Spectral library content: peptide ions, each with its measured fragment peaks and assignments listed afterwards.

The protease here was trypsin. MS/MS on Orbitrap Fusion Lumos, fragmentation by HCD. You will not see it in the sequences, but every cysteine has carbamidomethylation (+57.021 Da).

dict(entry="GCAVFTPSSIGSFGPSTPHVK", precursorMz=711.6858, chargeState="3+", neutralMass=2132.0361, mz=np.array([120.081, 129.103, 136.076, 147.113, 157.061, 159.092, 174.088, 184.072, 185.165, 198.088, 201.033, 201.124, 202.083, 213.160, 218.060, 283.141, 284.125, 289.098, 301.152, 333.193, 404.231, 414.236, 480.295, 557.306, 735.369, 749.390, 752.360, 765.431, 799.913, 808.902, 822.449, 858.437, 864.420, 873.447, 914.979, 964.512, 1013.021, 1064.492, 1113.571, 1497.770]), relInt=np.array([8, 7, 8, 9, 8, 10, 20, 6, 11, 15, 5, 9, 29, 6, 12, 28, 8, 23, 44, 12, 8, 9, 7, 9, 7, 25, 10, 7, 10, 33, 12, 51, 6, 7, 100, 32, 9, 6, 12, 7]), ion=["imm(F)", "y1-H2O", "", "y1", "", "", "", "", "", "", "", "", "", "", "b2", "", "", "b3", "", "", "", "", "y4", "", "", "y15++", "", "y7", "y16++", "", "y8", "", "", "y17++", "", "", "", "", "y11", "y15"])
Match confidence: near certain

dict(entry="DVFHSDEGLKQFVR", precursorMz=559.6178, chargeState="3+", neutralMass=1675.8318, mz=np.array([110.072, 120.081, 127.087, 129.103, 130.087, 136.076, 143.118, 147.113, 171.150, 173.129, 175.091, 175.120, 183.150, 185.166, 187.108, 199.145, 201.124, 215.103, 217.138, 285.136, 421.258, 424.263, 428.289, 439.232, 456.271, 488.255, 488.784, 520.943, 549.316, 553.950, 570.294, 589.814, 658.343, 677.411, 701.397, 731.878, 788.367, 911.533, 922.472, 951.430]), relInt=np.array([29, 80, 19, 73, 20, 65, 17, 25, 57, 19, 16, 32, 25, 19, 100, 19, 23, 25, 31, 23, 18, 18, 16, 35, 78, 52, 34, 21, 50, 17, 17, 52, 63, 22, 24, 58, 37, 32, 57, 28]), ion=["imm(H)", "imm(F)", "", "", "", "", "", "", "", "", "", "y1", "", "", "a2", "", "", "b2", "", "internal-FH", "y3", "y7++", "", "y11+++", "", "y12+++", "y8++", "", "y4", "", "", "y10++", "y11++", "y5", "", "y12++", "", "", "", ""])
Match confidence: near certain

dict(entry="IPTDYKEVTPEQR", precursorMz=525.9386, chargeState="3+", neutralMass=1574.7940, mz=np.array([101.071, 110.072, 120.081, 129.103, 136.076, 147.113, 173.129, 175.120, 183.150, 199.181, 200.140, 201.124, 204.135, 211.145, 265.141, 285.136, 303.179, 314.136, 447.255, 447.589, 452.227, 453.734, 488.246, 523.265, 523.626, 524.269, 529.275, 575.301, 630.323, 632.815, 642.258, 652.307, 683.339, 686.350, 729.392, 731.865, 789.326, 826.354, 828.424, 858.434]), relInt=np.array([15, 13, 41, 75, 29, 14, 12, 21, 13, 23, 17, 22, 12, 12, 36, 14, 23, 16, 25, 35, 14, 13, 73, 16, 12, 17, 100, 15, 42, 14, 27, 16, 40, 16, 24, 83, 26, 15, 28, 28]), ion=["imm(Q)", "", "", "", "imm(Y)", "", "internal-VT-CO", "y1", "a2", "", "", "internal-VT", "", "b2", "y4++", "", "y2", "internal-PTD", "", "", "", "", "y12+++", "", "", "b9++", "y4", "y9++", "y5", "y10++", "", "", "y11++", "", "y6", "y12++", "", "", "", "y7"])
Match confidence: near certain